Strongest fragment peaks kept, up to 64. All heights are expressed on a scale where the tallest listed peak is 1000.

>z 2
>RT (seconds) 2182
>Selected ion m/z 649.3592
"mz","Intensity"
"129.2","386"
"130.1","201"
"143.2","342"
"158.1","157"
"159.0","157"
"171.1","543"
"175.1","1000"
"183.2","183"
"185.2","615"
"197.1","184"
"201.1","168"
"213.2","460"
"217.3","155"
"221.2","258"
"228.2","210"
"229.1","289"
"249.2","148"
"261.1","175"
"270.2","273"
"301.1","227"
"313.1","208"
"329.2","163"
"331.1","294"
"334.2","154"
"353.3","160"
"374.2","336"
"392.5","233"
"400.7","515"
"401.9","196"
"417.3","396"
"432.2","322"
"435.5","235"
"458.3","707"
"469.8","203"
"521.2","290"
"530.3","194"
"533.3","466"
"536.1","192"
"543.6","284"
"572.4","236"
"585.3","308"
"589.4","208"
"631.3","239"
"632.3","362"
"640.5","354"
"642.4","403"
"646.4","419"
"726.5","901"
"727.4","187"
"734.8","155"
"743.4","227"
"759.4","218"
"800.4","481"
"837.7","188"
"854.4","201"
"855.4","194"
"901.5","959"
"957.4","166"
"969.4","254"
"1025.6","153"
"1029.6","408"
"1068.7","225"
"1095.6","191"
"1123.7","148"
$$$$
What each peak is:
m/z 129.2: y1-H2O
m/z 201.1: a2
m/z 229.1: b2
m/z 261.1: y2
m/z 417.3: y4
m/z 530.3: y5
m/z 572.4: b6
m/z 640.5: p-H2O²⁺
m/z 726.5: y7
m/z 727.4: y7 13C
m/z 854.4: y8
Proposed peptide: IDSGAQPVIGVNK 90%
Modifications: none; Theoretical neutral mass: 1296.7038 Da; Precursor error: +0.1 ppm; Backbone bonds with an ion: 6 of 12; Measured neutral mass: 1296.704 Da

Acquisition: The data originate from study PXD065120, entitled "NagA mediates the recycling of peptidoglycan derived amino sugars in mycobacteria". The biological material was derived from Mycolicibacterium smegmatis. Conditions of this sample: material: whole cells; medium: Middlebrook 7H9; time: mid-exponential phase (OD600 0.8); genotype: wild type. For digestion, trypsin was used. The instrument was Orbitrap Fusion. Expect fragment mass errors of up to 0.5 m/z.